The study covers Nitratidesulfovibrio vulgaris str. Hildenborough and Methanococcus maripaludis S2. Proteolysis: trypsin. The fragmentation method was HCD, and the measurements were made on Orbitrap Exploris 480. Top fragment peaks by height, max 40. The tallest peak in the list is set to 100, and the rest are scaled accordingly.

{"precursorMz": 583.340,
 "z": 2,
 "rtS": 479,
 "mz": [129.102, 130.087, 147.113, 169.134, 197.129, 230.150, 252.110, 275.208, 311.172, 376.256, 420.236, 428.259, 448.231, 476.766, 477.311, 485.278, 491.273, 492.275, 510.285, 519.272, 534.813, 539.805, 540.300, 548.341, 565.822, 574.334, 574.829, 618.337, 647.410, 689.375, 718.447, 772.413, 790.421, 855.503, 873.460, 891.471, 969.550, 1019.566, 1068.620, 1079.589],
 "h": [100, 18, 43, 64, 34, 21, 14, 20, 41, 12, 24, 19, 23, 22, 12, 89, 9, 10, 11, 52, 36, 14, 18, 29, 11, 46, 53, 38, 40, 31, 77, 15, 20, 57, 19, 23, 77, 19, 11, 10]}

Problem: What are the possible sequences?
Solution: PVNHAVATTKK 99%

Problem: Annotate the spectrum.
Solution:
129.10	y1-H2O
485.28	y9^2
969.55	y9
718.45	y7
169.13	a2
855.50	y8
574.83	precursor-NH3^2
519.27	b5
574.33	precursor-H2O^2
147.11	y1
311.17	b3
647.41	y6
618.34	b6
534.81	y10^2
197.13	b2
689.38	b7
548.34	y5
420.24	a4
448.23	b4
891.47	b9
476.77	y9-NH3^2
230.15	internal-TK
790.42	b8
275.21	y2
873.46	b9-H2O
1019.57	b10
428.26	y8^2
130.09	y1-NH3
772.41	b8-H2O
252.11	internal-NH
376.26	y3
1068.62	y10
510.29	b10^2
491.27	a5

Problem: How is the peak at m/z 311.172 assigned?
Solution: That's b3 at m/z 311.172, in other words the first 3 residues (PVN), charge 1+.

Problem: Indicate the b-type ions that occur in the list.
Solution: b2, b3, b4, b5, b6, b7, b8, b9 and b10.